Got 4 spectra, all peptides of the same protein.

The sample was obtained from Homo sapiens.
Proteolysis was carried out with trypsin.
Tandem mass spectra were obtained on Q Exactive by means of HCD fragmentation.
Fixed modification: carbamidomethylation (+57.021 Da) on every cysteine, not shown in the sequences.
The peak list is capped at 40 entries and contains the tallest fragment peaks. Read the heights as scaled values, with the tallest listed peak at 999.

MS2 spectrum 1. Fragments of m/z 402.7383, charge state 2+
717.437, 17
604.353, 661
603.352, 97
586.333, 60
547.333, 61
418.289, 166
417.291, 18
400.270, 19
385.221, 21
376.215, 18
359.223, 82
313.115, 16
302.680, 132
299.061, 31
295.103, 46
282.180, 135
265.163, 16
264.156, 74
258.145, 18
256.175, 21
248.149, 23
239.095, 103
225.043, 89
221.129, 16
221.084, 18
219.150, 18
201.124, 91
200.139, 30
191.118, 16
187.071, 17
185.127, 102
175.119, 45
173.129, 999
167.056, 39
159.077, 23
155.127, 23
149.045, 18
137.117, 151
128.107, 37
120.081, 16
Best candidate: SLGEK(+8)PR(+10)
Chance of being right: 99%
Peak assignments:
717.437, 17 "y6"
604.353, 661 "y5"
603.352, 97 "?"
586.333, 60 "?"
547.333, 61 "y4"
418.289, 166 "y3"
417.291, 18 "?"
400.270, 19 "?"
385.221, 21 "?"
376.215, 18 "?"
359.223, 82 "y6++"
313.115, 16 "?"
302.680, 132 "y5++"
299.061, 31 "?"
295.103, 46 "?"
282.180, 135 "y2"
265.163, 16 "y4-H2O++"
264.156, 74 "?"
258.145, 18 "b3"
256.175, 21 "?"
248.149, 23 "?"
239.095, 103 "?"
225.043, 89 "?"
221.129, 16 "?"
221.084, 18 "?"
219.150, 18 "?"
201.124, 91 "b2"
200.139, 30 "?"
191.118, 16 "?"
187.071, 17 "internal-GE"
185.127, 102 "y1"
175.119, 45 "?"
173.129, 999 "a2"
167.056, 39 "?"
159.077, 23 "internal-GE-CO"
155.127, 23 "?"
149.045, 18 "?"
137.117, 151 "?"
128.107, 37 "?"
120.081, 16 "?"

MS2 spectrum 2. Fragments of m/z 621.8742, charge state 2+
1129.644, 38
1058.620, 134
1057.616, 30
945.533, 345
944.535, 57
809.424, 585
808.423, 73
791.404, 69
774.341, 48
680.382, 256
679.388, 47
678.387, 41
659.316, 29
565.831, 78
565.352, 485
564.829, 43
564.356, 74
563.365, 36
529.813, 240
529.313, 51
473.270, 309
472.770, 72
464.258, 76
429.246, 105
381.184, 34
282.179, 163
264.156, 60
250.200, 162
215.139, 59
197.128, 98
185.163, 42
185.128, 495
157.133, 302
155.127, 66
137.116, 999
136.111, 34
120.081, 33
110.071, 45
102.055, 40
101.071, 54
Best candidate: LALK(+8)EDK(+8)FPR(+10)
Chance of being right: 99%
Peak assignments:
1129.644, 38 "y9"
1058.620, 134 "b9"
1057.616, 30 "?"
945.533, 345 "y7"
944.535, 57 "b8-NH3"
809.424, 585 "y6"
808.423, 73 "?"
791.404, 69 "?"
774.341, 48 "?"
680.382, 256 "y5"
679.388, 47 "?"
678.387, 41 "b6"
659.316, 29 "?"
565.831, 78 "?"
565.352, 485 "y4"
564.829, 43 "?"
564.356, 74 "?"
563.365, 36 "b5"
529.813, 240 "b9++"
529.313, 51 "?"
473.270, 309 "y7++"
472.770, 72 "b8-NH3++"
464.258, 76 "?"
429.246, 105 "y3"
381.184, 34 "internal-K(+8)ED"
282.179, 163 "y2"
264.156, 60 "?"
250.200, 162 "internal-LK(+8)"
215.139, 59 "?"
197.128, 98 "?"
185.163, 42 "?"
185.128, 495 "b2"
157.133, 302 "a2"
155.127, 66 "?"
137.116, 999 "?"
136.111, 34 "?"
120.081, 33 "imm F"
110.071, 45 "?"
102.055, 40 "imm E"
101.071, 54 "?"

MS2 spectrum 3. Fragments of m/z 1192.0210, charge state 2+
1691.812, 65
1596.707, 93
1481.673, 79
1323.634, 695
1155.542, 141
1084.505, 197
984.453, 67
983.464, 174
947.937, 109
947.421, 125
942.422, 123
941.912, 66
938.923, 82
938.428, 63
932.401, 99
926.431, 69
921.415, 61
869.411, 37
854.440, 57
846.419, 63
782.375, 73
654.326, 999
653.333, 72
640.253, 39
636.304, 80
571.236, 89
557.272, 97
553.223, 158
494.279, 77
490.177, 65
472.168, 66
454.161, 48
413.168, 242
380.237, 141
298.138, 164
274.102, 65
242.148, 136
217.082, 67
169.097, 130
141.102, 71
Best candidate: SEDGTPAEDGTPAATGGSQPPSMGR(+10)
Chance of being right: 99%
Peak assignments:
1691.812, 65 "?"
1596.707, 93 "y17"
1481.673, 79 "?"
1323.634, 695 "y14"
1155.542, 141 "y12"
1084.505, 197 "y11"
984.453, 67 "?"
983.464, 174 "y10"
947.937, 109 "?"
947.421, 125 "y20++"
942.422, 123 "?"
941.912, 66 "?"
938.923, 82 "y20-NH3++"
938.428, 63 "y20-H2O++"
932.401, 99 "?"
926.431, 69 "y9"
921.415, 61 "?"
869.411, 37 "y8"
854.440, 57 "?"
846.419, 63 "?"
782.375, 73 "y7"
654.326, 999 "y6"
653.333, 72 "?"
640.253, 39 "b7-H2O"
636.304, 80 "y6-H2O"
571.236, 89 "internal-PAEDGT"
557.272, 97 "y5"
553.223, 158 "?"
494.279, 77 "?"
490.177, 65 "b5"
472.168, 66 "b5-H2O"
454.161, 48 "?"
413.168, 242 "internal-PAED"
380.237, 141 "?"
298.138, 164 "internal-PAE"
274.102, 65 "internal-DGT"
242.148, 136 "y2"
217.082, 67 "b2"
169.097, 130 "internal-PA"
141.102, 71 "internal-PA-CO"

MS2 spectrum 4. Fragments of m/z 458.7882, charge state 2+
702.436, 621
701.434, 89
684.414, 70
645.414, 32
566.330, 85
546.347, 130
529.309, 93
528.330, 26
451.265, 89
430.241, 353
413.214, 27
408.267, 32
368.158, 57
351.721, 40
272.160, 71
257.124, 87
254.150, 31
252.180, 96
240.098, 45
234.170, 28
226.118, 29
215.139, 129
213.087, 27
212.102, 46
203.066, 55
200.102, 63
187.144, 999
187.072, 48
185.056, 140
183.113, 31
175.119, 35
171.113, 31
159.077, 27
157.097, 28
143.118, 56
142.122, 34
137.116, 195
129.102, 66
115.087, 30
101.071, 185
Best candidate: TLGVQR(+10)PK(+8)
Chance of being right: 99%
Peak assignments:
702.436, 621 "y6"
701.434, 89 "?"
684.414, 70 "?"
645.414, 32 "y5"
566.330, 85 "?"
546.347, 130 "y4"
529.309, 93 "?"
528.330, 26 "?"
451.265, 89 "internal-GVQR(+10)"
430.241, 353 "?"
413.214, 27 "?"
408.267, 32 "y7++"
368.158, 57 "?"
351.721, 40 "y6++"
272.160, 71 "b3"
257.124, 87 "?"
254.150, 31 "b3-H2O"
252.180, 96 "y2"
240.098, 45 "?"
234.170, 28 "y2-H2O"
226.118, 29 "?"
215.139, 129 "b2"
213.087, 27 "?"
212.102, 46 "?"
203.066, 55 "?"
200.102, 63 "?"
187.144, 999 "a2"
187.072, 48 "?"
185.056, 140 "?"
183.113, 31 "?"
175.119, 35 "?"
171.113, 31 "internal-LG"
159.077, 27 "?"
157.097, 28 "internal-GV"
143.118, 56 "internal-LG-CO"
142.122, 34 "?"
137.116, 195 "y1-H2O"
129.102, 66 "internal-GV-CO"
115.087, 30 "?"
101.071, 185 "imm Q"

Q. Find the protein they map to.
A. Myb-binding protein 1A (MYBBP1A, Q9BQG0).

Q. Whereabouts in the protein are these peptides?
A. LALKEDKFPR (274-283), SLGEKPR (627-633), TLGVQRPK (1141-1148), SEDGTPAEDGTPAATGGSQPPSMGR (1186-1210).

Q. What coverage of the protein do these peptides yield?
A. The sequence coverage is 50 of 1328 residues, equal to 4%.